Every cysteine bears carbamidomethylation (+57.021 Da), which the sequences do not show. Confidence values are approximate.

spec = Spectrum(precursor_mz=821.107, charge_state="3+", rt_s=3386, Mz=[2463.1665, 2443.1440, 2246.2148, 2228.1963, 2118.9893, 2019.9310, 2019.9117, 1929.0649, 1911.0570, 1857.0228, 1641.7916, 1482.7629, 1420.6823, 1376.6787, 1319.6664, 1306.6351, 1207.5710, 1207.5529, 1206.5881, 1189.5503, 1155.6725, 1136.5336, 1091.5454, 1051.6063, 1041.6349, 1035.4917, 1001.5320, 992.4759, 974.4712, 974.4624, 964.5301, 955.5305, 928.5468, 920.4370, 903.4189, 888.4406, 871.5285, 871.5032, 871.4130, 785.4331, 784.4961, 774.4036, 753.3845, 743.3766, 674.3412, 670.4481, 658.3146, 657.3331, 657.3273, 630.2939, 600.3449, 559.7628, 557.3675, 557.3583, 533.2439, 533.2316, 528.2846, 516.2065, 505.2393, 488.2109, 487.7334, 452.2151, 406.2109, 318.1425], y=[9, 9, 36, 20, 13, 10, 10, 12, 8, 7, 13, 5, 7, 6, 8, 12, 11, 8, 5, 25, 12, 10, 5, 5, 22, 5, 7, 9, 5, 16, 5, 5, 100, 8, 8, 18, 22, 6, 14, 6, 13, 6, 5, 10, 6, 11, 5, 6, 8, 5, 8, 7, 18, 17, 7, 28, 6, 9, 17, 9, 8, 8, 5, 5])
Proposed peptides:
  TNPGYPIEYTAVNIGSNLPVTIK 99%
Molecular formula: C112H177N27O35 | Matched intensity: 57% | Bonds covered: 14 of 22 | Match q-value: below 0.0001 | Observed mass: 2460.299 Da | Residues the ladder does not order: T1-N2, P3-Y5, E8-Y9, P19-K23
Fragment matches:
| m/z | ion |
|---|---|
| 505.2393 | a5 |
| 516.2065 | b5-NH3 |
| 528.2846 | int PGYPI |
| 533.2316 | b5 |
| 557.3675 | y5 |
| 630.2939 | b6 |
| 657.3273 | int PGYPIE |
| 670.4481 | y6 |
| 743.3766 | b7 |
| 784.4961 | y7 |
| 871.5285 | y8 |
| 928.5468 | y9 |
| 1035.4917 | b9 |
| 1041.6349 | y10 |
| 1136.5336 | b10 |
| 1155.6725 | y11 |
| 1189.5503 | b11-H2O |
| 1207.5710 | b11 |
| 1306.6351 | b12 |
| 1420.6823 | b13 |
| 1911.0570 | y18-H2O |
| 1929.0649 | y18 |
| 2228.1963 | y21-H2O |
| 2246.2148 | y21 |

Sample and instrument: Sample source (organism): Chryseobacterium nematophagum. The protease used was trypsin. Instrument for these spectra: timsTOF HT.